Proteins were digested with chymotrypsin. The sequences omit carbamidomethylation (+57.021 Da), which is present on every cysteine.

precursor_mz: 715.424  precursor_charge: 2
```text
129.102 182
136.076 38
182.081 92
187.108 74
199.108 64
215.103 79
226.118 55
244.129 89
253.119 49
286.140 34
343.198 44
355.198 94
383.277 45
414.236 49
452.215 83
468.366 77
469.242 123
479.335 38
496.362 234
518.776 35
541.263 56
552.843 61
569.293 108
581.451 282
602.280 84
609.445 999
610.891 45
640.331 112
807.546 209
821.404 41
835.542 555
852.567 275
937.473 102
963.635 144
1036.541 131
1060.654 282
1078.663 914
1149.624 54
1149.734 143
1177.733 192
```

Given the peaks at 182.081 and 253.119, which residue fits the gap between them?
gap=71.038; residue=alanine (A); residue mass=71.037

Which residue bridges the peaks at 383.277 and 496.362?
The residue mass of leucine or isoleucine (L/I) is 113.084, which matches the gap of 113.085.

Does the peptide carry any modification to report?
No modifications to list.

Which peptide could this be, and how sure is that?
RIIILPEKDVAY
How sure: almost certain

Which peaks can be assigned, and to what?
136.08 is imm. Y, 182.08 is y1, 187.11 is DV-CO internal, 215.10 is DV internal, 244.13 is KD internal, 253.12 is y2, 286.14 is DVA internal, 343.20 is KDV internal, 355.20 is PEK internal, 383.28 is b3, 414.24 is KDVA internal, 468.37 is a4, 479.34 is b4-NH3, 496.36 is b4, 569.29 is PEKDV internal, 581.45 is a5, 609.45 is b5, 640.33 is PEKDVA internal, 807.55 is a7, 821.40 is y7, 835.54 is b7, 963.64 is b8, 1060.65 is b9-H2O, 1078.66 is b9, 1149.73 is a10, 1177.73 is b10